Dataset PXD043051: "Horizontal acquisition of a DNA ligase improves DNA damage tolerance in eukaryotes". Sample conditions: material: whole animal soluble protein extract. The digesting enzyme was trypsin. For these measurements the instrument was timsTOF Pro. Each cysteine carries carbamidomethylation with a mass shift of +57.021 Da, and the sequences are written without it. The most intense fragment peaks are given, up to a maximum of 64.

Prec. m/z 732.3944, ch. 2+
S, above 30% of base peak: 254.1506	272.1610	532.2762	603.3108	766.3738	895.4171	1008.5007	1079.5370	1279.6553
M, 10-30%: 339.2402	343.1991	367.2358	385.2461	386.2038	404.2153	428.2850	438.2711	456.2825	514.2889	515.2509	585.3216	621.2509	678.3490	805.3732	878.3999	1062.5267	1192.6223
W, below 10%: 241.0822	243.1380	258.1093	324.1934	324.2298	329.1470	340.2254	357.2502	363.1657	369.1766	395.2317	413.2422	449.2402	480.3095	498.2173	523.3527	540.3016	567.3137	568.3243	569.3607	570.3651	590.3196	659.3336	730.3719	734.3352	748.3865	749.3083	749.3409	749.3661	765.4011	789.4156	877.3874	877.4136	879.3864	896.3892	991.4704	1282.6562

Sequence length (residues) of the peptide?
The peptide is 13 residues long.

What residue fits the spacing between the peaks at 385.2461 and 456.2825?
They sit 71.0364 apart, and that matches alanine (A) (residue mass 71.0371).

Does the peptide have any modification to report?
Modifications to report: none.

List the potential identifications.
  AISLALEYAQEQK [99%]

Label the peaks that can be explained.
m/z 254.15: b3-H2O
m/z 258.11: QE internal
m/z 272.16: b3
m/z 329.15: AQE internal
m/z 357.25: a4
m/z 363.17: YAQ internal
m/z 367.24: b4-H2O
m/z 385.25: b4
m/z 386.20: y3-H2O
m/z 404.22: y3
m/z 428.29: a5
m/z 438.27: b5-H2O
m/z 456.28: b5
m/z 515.25: y4-NH3
m/z 532.28: y4
m/z 603.31: y5
m/z 749.34: y6-NH3
m/z 766.37: y6
m/z 877.41: y7-H2O
m/z 895.42: y7
m/z 991.47: y8-NH3
m/z 1008.50: y8
m/z 1079.54: y9
m/z 1192.62: y10
m/z 1279.66: y11